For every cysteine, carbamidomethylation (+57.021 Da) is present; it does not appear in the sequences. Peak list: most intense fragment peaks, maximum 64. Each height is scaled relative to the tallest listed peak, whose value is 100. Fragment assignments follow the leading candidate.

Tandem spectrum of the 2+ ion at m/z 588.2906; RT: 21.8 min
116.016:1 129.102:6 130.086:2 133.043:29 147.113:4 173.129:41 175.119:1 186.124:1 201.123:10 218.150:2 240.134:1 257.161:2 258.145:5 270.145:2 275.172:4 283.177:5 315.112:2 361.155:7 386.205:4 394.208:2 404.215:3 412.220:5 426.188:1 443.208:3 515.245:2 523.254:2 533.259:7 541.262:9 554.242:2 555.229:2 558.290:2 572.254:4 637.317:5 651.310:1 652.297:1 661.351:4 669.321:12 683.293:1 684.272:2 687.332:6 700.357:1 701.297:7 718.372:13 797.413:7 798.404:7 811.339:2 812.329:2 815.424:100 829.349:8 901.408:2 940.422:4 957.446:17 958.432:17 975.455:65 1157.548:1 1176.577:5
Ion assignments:
ion	m/z
y(1) +K	147.113
y(2) +Q	275.172
y(3) +E	404.215
y(4) +E	533.259
y(5) +K	661.351
y(6) +G	718.372
y(7) +P	815.424
y(8) +C	975.455
b(2) +SI	201.123
b(3) +C	361.155
b(8)	901.408
y(1)-H2O	129.102
y(1)-NH3	130.086
y(2)-H2O	257.161
y(2)-NH3	258.145
y(3)-H2O	386.205
y(4)-H2O	515.245
y(6)-H2O	700.357
y(7)-H2O	797.413
y(7)-NH3	798.404
y(8)-H2O	957.446
y(8)-NH3	958.432
a(2)	173.129
int GK	186.124
int PGK	283.177
int CPG	315.112
int PGKE	412.220
int CPGK	443.208
int PGKEE	541.262
int PGKEEQ	669.321
C(cam) immonium	133.043
Interpretation: SICPGKEEQK
Confidence: 99%
PTMs: only the fixed ones; Formula: C48H82N14O18S; Calculated monoisotopic mass: 1174.5652 Da; Precursor error: +1.2 ppm; Intensity explained: 85%; Bond coverage: 8 of 9

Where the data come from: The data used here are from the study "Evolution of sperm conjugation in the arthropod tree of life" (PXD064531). Recorded for this sample: organism: Cuerna striata; material: spermatostyles (pooled from several males); extract: SDS-PAGE gel slice, in-gel tryptic digest; fraction: gel slice 3. Digest: trypsin. Run on Orbitrap Fusion Lumos.